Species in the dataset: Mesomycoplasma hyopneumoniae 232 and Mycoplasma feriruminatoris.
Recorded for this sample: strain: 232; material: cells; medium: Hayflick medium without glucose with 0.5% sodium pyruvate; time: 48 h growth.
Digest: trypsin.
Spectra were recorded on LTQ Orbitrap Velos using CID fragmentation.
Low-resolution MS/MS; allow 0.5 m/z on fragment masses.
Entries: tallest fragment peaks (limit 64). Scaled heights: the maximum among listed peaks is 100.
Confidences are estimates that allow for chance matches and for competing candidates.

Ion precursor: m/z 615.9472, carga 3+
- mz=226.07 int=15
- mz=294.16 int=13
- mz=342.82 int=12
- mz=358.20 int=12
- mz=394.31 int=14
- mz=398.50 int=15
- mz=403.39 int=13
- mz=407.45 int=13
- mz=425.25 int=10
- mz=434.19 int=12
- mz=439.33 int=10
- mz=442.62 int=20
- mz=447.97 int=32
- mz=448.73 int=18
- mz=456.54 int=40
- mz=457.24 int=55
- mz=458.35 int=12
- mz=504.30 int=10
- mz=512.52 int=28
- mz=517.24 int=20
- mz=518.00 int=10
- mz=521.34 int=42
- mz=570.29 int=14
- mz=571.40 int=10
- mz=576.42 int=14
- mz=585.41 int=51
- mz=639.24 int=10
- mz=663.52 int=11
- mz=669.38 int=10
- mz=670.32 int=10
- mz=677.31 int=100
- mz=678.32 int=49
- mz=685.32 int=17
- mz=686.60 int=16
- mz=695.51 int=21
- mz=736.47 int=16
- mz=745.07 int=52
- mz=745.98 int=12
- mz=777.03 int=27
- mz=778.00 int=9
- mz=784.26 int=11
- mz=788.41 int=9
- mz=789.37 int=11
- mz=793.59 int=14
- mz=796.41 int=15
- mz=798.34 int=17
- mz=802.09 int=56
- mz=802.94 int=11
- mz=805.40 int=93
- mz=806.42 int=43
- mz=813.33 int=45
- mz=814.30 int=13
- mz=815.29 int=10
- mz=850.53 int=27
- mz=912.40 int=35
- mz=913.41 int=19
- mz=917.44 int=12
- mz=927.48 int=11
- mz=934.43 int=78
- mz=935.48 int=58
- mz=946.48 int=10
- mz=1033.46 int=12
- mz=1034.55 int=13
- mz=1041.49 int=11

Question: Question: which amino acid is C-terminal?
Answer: Lysine (K).

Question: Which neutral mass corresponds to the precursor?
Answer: It is 1844.820 Da, since (m/z − 1.00728) × 3 gives that value.

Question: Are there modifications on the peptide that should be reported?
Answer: No modification to report.

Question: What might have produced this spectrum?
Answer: DKNPDDQVEQGYYFK
How sure: high, 99%

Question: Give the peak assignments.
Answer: 226.07 is b2-H2O | 294.16 is y2 | 358.20 is b3 | 403.39 is y6²⁺ | 407.45 is b7²⁺ | 456.54 is b8²⁺ | 457.24 is y3 | 458.35 is y3 M+1 | 517.24 is y8²⁺ | 521.34 is b9²⁺ | 570.29 is b5 | 576.42 is b10-H2O²⁺ | 585.41 is b10²⁺ | 639.24 is y10²⁺ | 677.31 is y5 | 678.32 is y5 M+1 | 685.32 is b6 | 695.51 is b12²⁺ | 745.07 is y12²⁺ | 777.03 is b13²⁺ | 802.09 is y13²⁺ | 805.40 is y6 | 806.42 is y6 M+1 | 813.33 is b7 | 814.30 is b7 M+1 | 850.53 is b14²⁺ | 912.40 is b8 | 913.41 is b8 M+1 | 917.44 is y7-NH3 | 934.43 is y7 | 935.48 is y7 M+1 | 1033.46 is y8 | 1041.49 is b9